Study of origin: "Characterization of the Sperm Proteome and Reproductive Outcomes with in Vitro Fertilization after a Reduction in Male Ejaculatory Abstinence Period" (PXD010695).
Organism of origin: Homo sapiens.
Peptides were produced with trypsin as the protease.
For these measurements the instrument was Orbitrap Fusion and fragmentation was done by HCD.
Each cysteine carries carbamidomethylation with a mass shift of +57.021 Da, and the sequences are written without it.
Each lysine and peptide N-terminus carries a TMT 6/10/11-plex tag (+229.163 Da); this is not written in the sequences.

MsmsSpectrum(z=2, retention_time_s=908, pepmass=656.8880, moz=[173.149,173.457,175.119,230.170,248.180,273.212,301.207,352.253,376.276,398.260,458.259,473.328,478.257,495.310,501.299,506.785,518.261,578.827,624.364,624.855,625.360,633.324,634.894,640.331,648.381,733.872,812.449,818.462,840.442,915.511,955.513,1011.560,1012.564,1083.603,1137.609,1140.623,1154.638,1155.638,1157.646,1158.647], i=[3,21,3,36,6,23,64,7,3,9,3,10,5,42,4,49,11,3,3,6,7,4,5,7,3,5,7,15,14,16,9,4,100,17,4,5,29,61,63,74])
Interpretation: APPPPEPK, carrying a sodium ion in place of a proton (+21.982 Da) at an undetermined site
Probability: 90%
Species: Homo sapiens
Ions assigned: 230.17 tag ion, 273.21 a1, 301.21 b1, 376.28 y1, 398.26 b2, 458.26 y6(2+), 473.33 y2, 495.31 b3, 506.79 y7(2+), 812.45 a6, 818.46 y5, 840.44 b6, 915.51 y6, 1012.56 y7